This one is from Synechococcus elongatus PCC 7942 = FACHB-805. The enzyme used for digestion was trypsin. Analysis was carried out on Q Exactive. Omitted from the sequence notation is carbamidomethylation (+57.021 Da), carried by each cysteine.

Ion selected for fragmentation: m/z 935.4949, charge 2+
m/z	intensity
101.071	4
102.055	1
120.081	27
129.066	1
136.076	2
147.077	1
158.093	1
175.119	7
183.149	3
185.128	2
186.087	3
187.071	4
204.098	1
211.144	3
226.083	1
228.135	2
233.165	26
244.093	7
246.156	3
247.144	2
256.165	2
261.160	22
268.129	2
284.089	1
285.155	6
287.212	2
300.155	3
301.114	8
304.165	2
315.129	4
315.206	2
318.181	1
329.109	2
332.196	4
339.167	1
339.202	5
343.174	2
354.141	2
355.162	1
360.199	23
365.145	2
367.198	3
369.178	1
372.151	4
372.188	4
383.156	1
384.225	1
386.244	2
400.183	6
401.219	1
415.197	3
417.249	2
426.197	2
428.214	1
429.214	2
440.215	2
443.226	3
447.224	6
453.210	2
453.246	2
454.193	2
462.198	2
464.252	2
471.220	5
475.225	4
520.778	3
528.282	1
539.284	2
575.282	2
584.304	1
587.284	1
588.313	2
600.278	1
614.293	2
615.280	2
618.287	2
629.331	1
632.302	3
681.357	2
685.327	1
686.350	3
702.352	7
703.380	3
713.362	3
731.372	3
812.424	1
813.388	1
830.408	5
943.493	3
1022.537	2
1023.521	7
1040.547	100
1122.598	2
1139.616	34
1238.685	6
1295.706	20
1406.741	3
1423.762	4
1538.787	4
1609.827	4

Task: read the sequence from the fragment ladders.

The precursor ion at m/z 935.4949 carries charge 2+, so its neutral mass is 1868.975 Da.

The y-ion series, read from the C-terminus, with a start of 19.018 (water plus a proton):
y1 175.119: +156.101 = R
y2 246.156: +71.037 = A
y3 360.199: +114.043 = N
y4 475.225: +115.026 = D
y5 588.313: +113.088 = L/I
y6 702.352: +114.039 = N
y7 830.408: +128.056 = Q
y8 943.493: +113.085 = L/I
y9 1040.547: +97.054 = P
y10 1139.616: +99.069 = V
y11 1238.685: +99.069 = V
y12 1295.706: +57.021 = G
y13 1423.762: +128.056 = Q
y14 1538.787: +115.025 = D
y15 1609.827: +71.040 = A
Step from the last y ion to MH+: 260.16 = a gap consistent with F + L/I

b ladder, starting at 1.007 for a proton, read from the N-terminus:
b2 261.160: +260.153 = a gap consistent with F + L/I
b3 332.196: +71.036 = A
b4 447.224: +115.028 = D
b5 575.282: +128.058 = Q
b6 632.302: +57.020 = G
b7 731.372: +99.070 = V

From these steps alone: {260.153}ADQGVVPLQNLDNAR. I and L are not distinguished.

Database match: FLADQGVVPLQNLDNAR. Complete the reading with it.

FL accounts for the 260.153 gap (calc. 260.152).
Calculated mass 1868.974 Da; observed 1868.975 Da.

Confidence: secure, 99%
Interpreted peaks: immonium Q (101.07), immonium F (120.08), y1-NH3 (158.09), y1 (175.12), internal-PL-CO (183.15), internal-LA (185.13), internal-QG (186.09), internal-AD (187.07), internal-PL (211.14), internal-NL (228.14), a2 (233.17), internal-DQ (244.09), y2 (246.16), internal-GVV (256.17), b2 (261.16), internal-QGV (285.16), internal-LAD (300.16), internal-DQG (301.11), internal-ADQ (315.13), b3 (332.20), internal-PLQ (339.20), y3-NH3 (343.17), y3 (360.20), internal-ADQG (372.15), internal-QGVV (384.23), internal-DQGV (400.18), internal-LADQ (428.21), b4-H2O (429.21), b4 (447.22), internal-PLQN (453.25), internal-QNLD (471.22), y4 (475.23), y9^2 (520.78), b5 (575.28), y5 (588.31), b6-H2O (614.29), b6-NH3 (615.28), b6 (632.30), internal-PLQNLD (681.36), y6-NH3 (685.33), y6 (702.35), y13-H2O^2 (703.38), b7-H2O (713.36), b7 (731.37), b8-H2O (812.42), y7-NH3 (813.39), y7 (830.41), y8 (943.49), y9-H2O (1022.54), y9-NH3 (1023.52), y9 (1040.55), y10-NH3 (1122.60), y10 (1139.62), y11 (1238.69), y12 (1295.71), y13-NH3 (1406.74), y13 (1423.76), y14 (1538.79), y15 (1609.83)